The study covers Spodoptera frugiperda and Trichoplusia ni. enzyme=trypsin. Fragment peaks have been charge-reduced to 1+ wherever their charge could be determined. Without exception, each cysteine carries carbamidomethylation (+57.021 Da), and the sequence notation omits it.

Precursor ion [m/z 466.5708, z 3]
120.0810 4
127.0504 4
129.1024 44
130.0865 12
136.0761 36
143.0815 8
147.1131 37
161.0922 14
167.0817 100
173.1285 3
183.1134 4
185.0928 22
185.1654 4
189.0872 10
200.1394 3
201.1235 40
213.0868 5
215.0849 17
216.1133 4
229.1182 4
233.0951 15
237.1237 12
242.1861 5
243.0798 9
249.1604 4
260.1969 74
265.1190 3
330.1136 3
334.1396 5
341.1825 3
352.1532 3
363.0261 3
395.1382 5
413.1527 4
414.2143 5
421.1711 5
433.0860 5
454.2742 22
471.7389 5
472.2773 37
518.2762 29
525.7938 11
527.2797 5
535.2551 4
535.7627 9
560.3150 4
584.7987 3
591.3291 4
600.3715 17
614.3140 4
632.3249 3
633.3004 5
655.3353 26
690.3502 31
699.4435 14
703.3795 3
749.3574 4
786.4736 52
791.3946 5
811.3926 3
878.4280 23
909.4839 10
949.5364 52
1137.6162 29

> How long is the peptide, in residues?
The peptide has 12 residues.

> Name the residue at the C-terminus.
Lysine, i.e. K.

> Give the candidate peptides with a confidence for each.
EMSTYSVKPDIK 0.99

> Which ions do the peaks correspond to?
260.1969  y2
949.5364  y8
786.4736  y7
129.1024  y1-H2O
201.1235  int(DI-CO)
147.1131  y1
472.2773  y4
136.0761  immonium Y
1137.6162  y10
185.0928  int(PD-CO)
600.3715  y5
233.0951  a2
699.4435  y6
161.0922  int(ST-CO)
237.1237  int(TY-CO)
130.0865  y1-NH3
525.7938  y9 2+
189.0872  int(ST)
243.0798  b2-H2O
334.1396  int(STY-H2O)
213.0868  int(PD)
242.1861  y2-H2O
229.1182  int(DI)
330.1136  b3-H2O
265.1190  int(TY)
352.1532  int(STY)
341.1825  int(KPD)

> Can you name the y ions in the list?
y1, y2, y4, y5, y6, y7, y8, y9 and y10.